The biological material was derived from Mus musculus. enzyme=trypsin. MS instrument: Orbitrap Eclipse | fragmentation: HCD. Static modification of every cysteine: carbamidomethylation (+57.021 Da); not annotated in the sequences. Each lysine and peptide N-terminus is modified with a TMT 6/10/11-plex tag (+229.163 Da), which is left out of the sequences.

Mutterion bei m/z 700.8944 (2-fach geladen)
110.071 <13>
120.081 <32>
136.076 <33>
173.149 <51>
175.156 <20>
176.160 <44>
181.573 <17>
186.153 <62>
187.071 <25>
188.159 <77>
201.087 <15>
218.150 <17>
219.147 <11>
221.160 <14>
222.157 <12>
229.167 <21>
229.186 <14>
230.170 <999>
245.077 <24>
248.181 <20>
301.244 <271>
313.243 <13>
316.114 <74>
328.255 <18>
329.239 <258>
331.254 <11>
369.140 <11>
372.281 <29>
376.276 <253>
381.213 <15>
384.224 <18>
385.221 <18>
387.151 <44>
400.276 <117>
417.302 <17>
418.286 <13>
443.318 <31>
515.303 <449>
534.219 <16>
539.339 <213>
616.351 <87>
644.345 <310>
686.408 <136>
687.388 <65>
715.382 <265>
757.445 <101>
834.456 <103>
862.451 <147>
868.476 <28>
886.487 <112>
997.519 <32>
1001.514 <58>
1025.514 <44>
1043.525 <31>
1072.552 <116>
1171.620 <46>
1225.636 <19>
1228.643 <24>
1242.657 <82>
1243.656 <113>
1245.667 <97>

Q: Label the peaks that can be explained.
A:
376.276: y1
539.339: y2
686.408: y3
757.445: y4
886.487: y5
1001.514: y6
1072.552: y7
329.239: b1
400.276: b2
515.303: b3
644.345: b4
715.382: b5
862.451: b6
1025.514: b7
868.476: y5-H2O
301.244: a1
372.281: a2
616.351: a4
687.388: a5
834.456: a6
997.519: a7
187.071: int. AD
201.087: int. EA
245.077: int. DE
316.114: int. ADE
387.151: int. ADEA
120.081: F immonium
136.076: Y immonium
230.170: intact tag

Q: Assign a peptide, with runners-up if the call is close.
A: VADEAFYK
Certainty: 99%